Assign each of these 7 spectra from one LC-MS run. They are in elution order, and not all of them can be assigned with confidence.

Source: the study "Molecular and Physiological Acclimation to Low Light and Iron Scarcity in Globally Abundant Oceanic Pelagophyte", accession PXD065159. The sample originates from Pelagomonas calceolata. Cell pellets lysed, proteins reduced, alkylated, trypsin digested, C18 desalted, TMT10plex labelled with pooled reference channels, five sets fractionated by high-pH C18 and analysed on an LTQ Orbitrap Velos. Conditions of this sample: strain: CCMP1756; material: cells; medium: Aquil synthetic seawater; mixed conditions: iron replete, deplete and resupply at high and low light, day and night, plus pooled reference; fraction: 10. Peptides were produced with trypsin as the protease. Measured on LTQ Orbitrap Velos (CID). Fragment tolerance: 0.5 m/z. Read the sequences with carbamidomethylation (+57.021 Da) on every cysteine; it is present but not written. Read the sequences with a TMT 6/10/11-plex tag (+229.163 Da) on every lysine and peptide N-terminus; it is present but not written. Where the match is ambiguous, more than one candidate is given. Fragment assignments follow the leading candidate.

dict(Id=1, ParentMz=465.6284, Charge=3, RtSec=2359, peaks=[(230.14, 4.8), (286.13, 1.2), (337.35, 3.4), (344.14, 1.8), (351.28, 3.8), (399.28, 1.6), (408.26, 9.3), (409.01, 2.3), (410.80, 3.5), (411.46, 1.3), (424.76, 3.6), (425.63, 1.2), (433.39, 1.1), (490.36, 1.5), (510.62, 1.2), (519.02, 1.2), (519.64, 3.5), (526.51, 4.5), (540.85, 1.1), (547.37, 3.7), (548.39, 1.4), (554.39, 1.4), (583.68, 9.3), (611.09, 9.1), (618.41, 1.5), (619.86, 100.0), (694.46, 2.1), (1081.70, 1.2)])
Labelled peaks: 547.37 = y4, 694.46 = y5 +F, 526.51 = y6++ +K, 424.76 = b3++ +NKF, 548.39 = y4 M+1
Match: NKFGGGK
Probability: 0.90
Alternative assignments: none
Precursor error: -1.2 ppm
Order not shown by the fragments: G4-K7

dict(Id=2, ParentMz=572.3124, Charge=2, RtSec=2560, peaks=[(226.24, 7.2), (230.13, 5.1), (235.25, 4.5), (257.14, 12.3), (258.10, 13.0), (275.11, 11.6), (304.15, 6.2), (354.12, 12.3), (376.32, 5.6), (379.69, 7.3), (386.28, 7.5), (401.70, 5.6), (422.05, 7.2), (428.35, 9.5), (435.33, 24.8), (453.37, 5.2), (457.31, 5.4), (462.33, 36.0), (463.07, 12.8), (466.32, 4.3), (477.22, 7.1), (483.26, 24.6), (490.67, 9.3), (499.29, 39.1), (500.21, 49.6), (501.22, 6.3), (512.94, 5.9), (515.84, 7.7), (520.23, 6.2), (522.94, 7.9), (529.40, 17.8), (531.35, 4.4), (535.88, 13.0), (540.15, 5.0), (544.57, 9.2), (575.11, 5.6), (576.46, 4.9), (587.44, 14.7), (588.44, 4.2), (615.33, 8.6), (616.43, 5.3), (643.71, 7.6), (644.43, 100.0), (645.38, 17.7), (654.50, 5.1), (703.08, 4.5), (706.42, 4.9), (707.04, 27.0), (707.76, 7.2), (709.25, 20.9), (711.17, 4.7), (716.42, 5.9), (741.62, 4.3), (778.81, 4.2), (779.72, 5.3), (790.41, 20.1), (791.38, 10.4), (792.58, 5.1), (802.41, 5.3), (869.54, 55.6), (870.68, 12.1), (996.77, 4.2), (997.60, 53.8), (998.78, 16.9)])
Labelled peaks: 275.11 = y2 +QQ, 500.21 = y4 +PQ, 615.33 = y5 +D, 716.42 = y6 +T, 428.35 = b2 +VV, 529.40 = b3 +T, 644.43 = b4 +D, 741.62 = b5 +P, 869.54 = b6 +Q, 997.60 = b7 +Q, 257.14 = y2-H2O, 258.10 = y2-NH3, 386.28 = y3-NH3, 483.26 = y4-NH3, 501.22 = y4 M+1, 645.38 = b4 M+1, 870.68 = b6 M+1, 998.78 = b7 M+1
Match: VVTDPQQQ
Probability: 0.95
Alternative assignments: none
Precursor error: -2.8 ppm
Order not shown by the fragments: V1-V2

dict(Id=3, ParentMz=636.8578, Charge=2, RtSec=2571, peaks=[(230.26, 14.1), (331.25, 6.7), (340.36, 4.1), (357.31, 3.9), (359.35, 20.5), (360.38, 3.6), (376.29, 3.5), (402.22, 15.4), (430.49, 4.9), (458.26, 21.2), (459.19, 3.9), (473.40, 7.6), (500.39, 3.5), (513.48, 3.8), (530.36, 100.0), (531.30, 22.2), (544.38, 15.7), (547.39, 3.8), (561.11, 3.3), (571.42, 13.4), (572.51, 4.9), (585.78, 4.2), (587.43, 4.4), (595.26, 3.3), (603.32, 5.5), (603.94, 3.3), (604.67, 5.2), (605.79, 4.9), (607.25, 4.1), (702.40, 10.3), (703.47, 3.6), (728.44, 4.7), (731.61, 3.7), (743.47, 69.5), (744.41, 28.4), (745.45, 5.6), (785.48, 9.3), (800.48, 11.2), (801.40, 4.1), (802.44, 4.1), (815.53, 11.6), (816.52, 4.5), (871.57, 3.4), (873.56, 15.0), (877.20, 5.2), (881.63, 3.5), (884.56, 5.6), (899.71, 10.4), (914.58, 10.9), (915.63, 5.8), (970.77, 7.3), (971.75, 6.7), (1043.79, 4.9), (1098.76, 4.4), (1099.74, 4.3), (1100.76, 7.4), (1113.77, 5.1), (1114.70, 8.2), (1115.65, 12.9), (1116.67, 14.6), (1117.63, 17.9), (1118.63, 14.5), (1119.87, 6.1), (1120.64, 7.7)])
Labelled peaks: 473.40 = y4, 530.36 = y5 +G, 702.40 = y7 +GD, 815.53 = y8 +I, 914.58 = y9 +V, 359.35 = b1 +E, 458.26 = b2 +V, 571.42 = b3 +I, 743.47 = b5 +GD, 800.48 = b6 +G, 1098.76 = b9 +VAQ, 357.31 = y3-NH3, 881.63 = b7-H2O, 331.25 = a1, 430.49 = a2, 871.57 = a7, 360.38 = b1 M+1, 459.19 = b2 M+1, 531.30 = y5 M+1, 572.51 = b3 M+1, 703.47 = y7 M+1, 744.41 = b5 M+1, 801.40 = b6 M+1, 816.52 = y8 M+1, 915.63 = y9 M+1
Match: EVIGDGVAQR
Probability: 0.95
Alternative assignments: none
Precursor error: -2.0 ppm
Order not shown by the fragments: G4-D5, V7-Q9

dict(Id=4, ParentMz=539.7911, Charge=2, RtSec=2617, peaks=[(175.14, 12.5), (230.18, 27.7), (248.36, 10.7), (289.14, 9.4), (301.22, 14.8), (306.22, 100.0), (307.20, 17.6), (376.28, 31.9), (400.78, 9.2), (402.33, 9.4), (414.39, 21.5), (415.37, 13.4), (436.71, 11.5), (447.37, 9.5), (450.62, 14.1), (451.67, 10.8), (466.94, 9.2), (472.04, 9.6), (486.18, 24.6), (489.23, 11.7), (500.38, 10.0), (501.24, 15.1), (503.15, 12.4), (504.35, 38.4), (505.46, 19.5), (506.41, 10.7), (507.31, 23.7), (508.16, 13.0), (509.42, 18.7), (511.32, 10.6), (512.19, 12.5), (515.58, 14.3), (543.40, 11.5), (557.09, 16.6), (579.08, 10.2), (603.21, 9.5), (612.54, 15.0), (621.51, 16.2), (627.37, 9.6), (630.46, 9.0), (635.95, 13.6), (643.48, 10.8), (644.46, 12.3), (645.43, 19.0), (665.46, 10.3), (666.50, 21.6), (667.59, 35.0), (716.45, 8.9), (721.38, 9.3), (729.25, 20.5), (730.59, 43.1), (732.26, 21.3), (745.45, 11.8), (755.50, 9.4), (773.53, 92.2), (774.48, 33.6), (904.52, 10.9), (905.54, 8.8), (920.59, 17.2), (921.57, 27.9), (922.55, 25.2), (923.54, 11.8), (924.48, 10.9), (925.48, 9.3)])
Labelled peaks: 175.14 = y1 +R, 306.22 = y2 +M, 665.46 = y5 +ETE, 301.22 = b1 +A, 414.39 = b2 +L, 543.40 = b3 +E, 644.46 = b4 +T, 773.53 = b5 +E, 904.52 = b6 +M, 755.50 = b5-H2O, 774.48 = b5 M+1
Match: ALETEMR
Probability: 0.75
Alternative assignments: none

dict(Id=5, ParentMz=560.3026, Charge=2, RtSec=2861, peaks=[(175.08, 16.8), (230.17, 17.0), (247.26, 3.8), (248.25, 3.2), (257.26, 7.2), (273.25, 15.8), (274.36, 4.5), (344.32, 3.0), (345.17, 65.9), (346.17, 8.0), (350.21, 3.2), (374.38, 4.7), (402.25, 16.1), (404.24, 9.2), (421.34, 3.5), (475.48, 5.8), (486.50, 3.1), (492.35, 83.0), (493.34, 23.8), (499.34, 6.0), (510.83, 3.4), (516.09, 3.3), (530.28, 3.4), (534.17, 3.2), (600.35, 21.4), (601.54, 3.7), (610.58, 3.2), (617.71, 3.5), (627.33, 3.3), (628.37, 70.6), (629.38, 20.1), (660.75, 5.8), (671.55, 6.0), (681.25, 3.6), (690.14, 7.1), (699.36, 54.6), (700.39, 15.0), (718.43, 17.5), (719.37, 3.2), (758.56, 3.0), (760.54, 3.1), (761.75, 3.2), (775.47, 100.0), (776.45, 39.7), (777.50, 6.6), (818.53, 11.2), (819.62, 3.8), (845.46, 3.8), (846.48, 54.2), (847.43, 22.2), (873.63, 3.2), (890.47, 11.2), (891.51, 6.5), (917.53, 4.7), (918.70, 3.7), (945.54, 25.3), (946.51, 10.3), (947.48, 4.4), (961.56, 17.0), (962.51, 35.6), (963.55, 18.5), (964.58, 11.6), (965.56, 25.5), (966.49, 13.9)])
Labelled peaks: 175.08 = y1 +R, 421.34 = y3 +FV, 492.35 = y4 +A, 718.43 = y6 +PE, 775.47 = y7 +G, 345.17 = b1 +D, 402.25 = b2 +G, 499.34 = b3 +P, 628.37 = b4 +E, 699.36 = b5 +A, 846.48 = b6 +F, 945.54 = b7 +V, 257.26 = y2-NH3, 404.24 = y3-NH3, 374.38 = a2, 600.35 = a4, 917.53 = a7, 493.34 = y4 M+1, 629.38 = b4 M+1, 719.37 = y6 M+1, 776.45 = y7 M+1, 847.43 = b6 M+1, 946.51 = b7 M+1
Match: DGPEAFVR
Probability: 0.98
Alternative assignments: none
Precursor error: -1.5 ppm
Order not shown by the fragments: none

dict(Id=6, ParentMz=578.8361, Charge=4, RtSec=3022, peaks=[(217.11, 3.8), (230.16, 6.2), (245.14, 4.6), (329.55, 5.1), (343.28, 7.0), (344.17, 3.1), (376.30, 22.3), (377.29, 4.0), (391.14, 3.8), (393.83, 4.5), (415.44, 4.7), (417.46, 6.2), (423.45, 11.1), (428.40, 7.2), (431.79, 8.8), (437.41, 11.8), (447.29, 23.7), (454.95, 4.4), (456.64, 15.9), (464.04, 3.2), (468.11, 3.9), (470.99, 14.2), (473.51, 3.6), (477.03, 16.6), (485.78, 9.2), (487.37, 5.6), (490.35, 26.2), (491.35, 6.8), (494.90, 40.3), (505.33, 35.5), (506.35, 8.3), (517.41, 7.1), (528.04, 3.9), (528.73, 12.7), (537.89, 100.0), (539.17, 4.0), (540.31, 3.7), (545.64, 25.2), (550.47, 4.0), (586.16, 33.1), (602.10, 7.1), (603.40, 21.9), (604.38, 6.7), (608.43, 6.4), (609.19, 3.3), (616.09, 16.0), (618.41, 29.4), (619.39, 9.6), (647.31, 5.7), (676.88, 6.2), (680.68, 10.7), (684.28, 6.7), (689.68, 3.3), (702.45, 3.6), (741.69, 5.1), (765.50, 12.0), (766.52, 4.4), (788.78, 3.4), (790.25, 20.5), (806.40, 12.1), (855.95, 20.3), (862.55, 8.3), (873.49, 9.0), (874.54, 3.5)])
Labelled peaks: 376.30 = y1 +K, 490.35 = y2 +N, 603.40 = y3 +I, 702.45 = y4 +V, 586.16 = b6++, 423.45 = b7+++ +P, 456.64 = b8+++ +V, 494.90 = b9+++ +D, 806.40 = b10++ +E, 537.89 = b10+++, 855.95 = b11++ +V, 377.29 = y1 M+1, 491.35 = y2 M+1, 604.38 = y3 M+1
Match: MKDTVHPVDEVINK
Probability: 0.95
Alternative assignments: none
Precursor error: -1.1 ppm
Order not shown by the fragments: M1-H6

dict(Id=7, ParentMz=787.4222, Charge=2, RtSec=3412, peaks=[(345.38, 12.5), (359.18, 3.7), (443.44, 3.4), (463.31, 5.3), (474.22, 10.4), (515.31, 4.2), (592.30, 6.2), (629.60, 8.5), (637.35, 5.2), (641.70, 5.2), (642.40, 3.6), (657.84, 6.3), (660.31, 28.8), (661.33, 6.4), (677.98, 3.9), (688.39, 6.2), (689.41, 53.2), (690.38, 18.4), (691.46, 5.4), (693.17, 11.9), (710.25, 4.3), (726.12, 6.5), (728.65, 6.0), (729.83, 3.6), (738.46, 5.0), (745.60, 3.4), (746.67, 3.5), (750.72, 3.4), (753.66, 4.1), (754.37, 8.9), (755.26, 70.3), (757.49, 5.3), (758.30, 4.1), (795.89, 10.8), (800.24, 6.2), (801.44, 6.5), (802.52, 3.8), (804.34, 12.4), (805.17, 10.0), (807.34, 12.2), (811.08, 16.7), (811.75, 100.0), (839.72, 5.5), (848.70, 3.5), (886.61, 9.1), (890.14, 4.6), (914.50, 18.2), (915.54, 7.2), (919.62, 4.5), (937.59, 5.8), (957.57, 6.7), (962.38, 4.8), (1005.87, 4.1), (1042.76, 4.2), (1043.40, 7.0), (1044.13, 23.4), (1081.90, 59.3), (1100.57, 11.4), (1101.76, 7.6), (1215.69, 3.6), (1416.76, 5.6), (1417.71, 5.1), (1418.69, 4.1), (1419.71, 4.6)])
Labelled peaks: 688.39 = y6, 801.44 = y7 +L, 914.50 = y8 +I, 515.31 = y9++ +D, 1100.57 = y10 +A, 1215.69 = y11 +D, 359.18 = b1 +E, 474.22 = b2 +D, 660.31 = b4 +AD, 886.61 = b6 +IL, 957.57 = b7 +A, 642.40 = b4-H2O, 755.26 = b5-H2O, 661.33 = b4 M+1, 802.52 = y7 M+1, 915.54 = y8 M+1, 1101.76 = y10 M+1
Match: EDADILAQVQSR
Probability: 0.85
Alternative assignments: none
Precursor error: -0.8 ppm
Order not shown by the fragments: Q8-R12